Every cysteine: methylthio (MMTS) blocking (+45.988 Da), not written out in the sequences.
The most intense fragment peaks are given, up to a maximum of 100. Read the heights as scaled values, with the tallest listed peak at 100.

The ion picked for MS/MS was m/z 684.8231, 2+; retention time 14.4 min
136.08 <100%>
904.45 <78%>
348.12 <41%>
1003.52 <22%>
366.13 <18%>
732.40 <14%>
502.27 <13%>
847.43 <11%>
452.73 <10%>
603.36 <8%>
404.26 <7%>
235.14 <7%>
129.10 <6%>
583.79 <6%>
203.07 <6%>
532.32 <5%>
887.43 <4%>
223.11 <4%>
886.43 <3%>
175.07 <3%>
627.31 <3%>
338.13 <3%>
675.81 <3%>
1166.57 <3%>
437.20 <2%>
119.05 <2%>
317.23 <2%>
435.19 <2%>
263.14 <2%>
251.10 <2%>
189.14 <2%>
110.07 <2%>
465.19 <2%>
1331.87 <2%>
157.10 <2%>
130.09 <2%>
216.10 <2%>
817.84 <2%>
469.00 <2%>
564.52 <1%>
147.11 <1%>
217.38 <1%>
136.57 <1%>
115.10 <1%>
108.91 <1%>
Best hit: DSYNRKDVEDK
How sure: highly likely, 90%
Competing matches: none found
Elemental formula: C56H89N17O23
Theoretical neutral mass: 1367.6317 Da
Precursor error: -0.1 ppm
Explained intensity: 56%
Cleavages seen: 4 of 10
Protein match: Tubulin polyglutamylase ttll6-like (LOC103516981, A0A1S3DEE4)
Protein positions: 470-480
Protein's organism: Diaphorina citri
Measured neutral mass: 1367.632 Da
Stretches of unproven order: N4-D10
Annotation: y1-H2O 129.10, y1-NH3 130.09, imm Y 136.08, y1 147.11, a2 175.07, b2 203.07, internal SY-CO 223.11, internal SY 251.10, a3 338.13, b3-H2O 348.12, b3 366.13, y8^2 502.27, y9^2 583.79, y10^2 627.31, p-H2O^2 675.81, y8 1003.52, y9 1166.57

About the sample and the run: Origin (species): Diaphorina citri. Peptides were generated by digestion with trypsin. These spectra were measured on Q Exactive.